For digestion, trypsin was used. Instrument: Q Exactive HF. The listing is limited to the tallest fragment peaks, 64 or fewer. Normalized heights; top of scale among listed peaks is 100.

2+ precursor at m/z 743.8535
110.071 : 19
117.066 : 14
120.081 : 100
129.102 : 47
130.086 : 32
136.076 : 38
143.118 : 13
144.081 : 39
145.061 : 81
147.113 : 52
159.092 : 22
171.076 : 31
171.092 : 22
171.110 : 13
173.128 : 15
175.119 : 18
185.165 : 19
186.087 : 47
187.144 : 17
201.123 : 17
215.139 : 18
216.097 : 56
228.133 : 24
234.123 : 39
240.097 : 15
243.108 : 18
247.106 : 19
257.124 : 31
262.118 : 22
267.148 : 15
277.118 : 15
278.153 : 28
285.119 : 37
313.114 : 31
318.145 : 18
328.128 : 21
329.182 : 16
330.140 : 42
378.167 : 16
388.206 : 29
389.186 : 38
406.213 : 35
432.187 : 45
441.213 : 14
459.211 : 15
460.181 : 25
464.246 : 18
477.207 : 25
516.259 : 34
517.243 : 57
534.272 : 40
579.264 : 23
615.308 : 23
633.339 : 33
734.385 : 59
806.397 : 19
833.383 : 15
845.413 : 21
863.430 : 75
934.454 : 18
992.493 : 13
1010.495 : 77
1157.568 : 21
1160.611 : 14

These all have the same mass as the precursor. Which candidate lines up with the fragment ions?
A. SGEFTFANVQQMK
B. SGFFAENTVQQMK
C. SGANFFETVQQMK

Pick C, SGANFFETVQQMK. Matched ions (b and y): 6 for A, 7 for B and 13 for C.

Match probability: 99%
Assigned peaks: y1 +K (147.113) | y2 +M (278.153) | y3 +Q (406.213) | y4 +Q (534.272) | y5 +V (633.339) | y6 +T (734.385) | y7 +E (863.430) | y8 +F (1010.495) | y9 +F (1157.568) | b2 +SG (145.061) | b3 +A (216.097) | b4 +N (330.140) | b5 +F (477.207) | y1-H2O (129.102) | y1-NH3 (130.086) | y3-NH3 (389.186) | y4-H2O (516.259) | y4-NH3 (517.243) | y7-H2O (845.413) | y8-H2O (992.493) | b4-NH3 (313.114) | b5-NH3 (460.181) | a2 (117.066) | internal-TV-CO (173.128) | internal-AN (186.087) | internal-TV (201.123) | internal-VQ (228.133) | internal-NF-CO (234.123) | internal-GAN (243.108) | internal-QQ (257.124) | internal-NF (262.118) | internal-FE (277.118) | internal-TVQ (329.182) | internal-FET (378.167) | imm F (120.081)